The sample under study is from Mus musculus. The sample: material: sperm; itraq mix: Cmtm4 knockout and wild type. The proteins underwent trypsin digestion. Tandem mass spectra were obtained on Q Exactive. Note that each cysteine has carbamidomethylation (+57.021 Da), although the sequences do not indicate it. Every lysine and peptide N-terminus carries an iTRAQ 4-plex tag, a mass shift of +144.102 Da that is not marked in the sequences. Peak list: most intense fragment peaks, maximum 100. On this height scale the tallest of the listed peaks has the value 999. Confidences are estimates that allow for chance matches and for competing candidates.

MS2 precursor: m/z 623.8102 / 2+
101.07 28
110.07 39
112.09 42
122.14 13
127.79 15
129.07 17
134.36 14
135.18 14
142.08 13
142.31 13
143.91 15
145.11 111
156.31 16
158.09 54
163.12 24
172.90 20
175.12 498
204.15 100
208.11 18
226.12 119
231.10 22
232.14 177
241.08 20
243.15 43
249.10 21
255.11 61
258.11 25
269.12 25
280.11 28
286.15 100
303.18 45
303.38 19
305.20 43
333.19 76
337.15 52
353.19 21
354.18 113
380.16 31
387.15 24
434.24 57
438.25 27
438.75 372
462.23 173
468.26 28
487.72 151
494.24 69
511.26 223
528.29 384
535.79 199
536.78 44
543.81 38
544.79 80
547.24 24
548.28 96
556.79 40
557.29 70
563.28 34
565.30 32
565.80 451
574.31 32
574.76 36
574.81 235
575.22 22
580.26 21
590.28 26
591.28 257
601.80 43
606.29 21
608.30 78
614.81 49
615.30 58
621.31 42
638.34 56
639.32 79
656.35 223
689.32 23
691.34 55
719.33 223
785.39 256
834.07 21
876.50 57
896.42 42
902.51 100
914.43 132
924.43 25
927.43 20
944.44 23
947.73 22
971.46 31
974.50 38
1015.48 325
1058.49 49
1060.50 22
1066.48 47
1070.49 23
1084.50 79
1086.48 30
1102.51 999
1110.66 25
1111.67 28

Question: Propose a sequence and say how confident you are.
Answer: STEEQPQQR - 99%

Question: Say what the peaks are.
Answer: 175.12 y1; 528.29 y4; 1015.48 y8; 591.28 b4; 785.39 y6; 511.26 y4-NH3; 719.33 b5; 656.35 y5; 232.14 b1; 462.23 b3; 914.43 y7; 226.12 internal-QP; 354.18 internal-QPQ; 145.11 tag ion; 204.15 a1; 286.15 y2-NH3; 639.32 y5-NH3; 333.19 b2; 615.30 prec-NH3²⁺; 434.24 a3; 691.34 a5; 158.09 y1-NH3; 614.81 prec-H2O²⁺; 303.18 y2; 305.20 a2; 112.09 imm R-NH3; 896.42 y7-H2O; 563.28 a4; 101.07 imm Q; 258.11 internal-EQ; 387.15 internal-EEQ; 944.44 b7; 231.10 internal-TE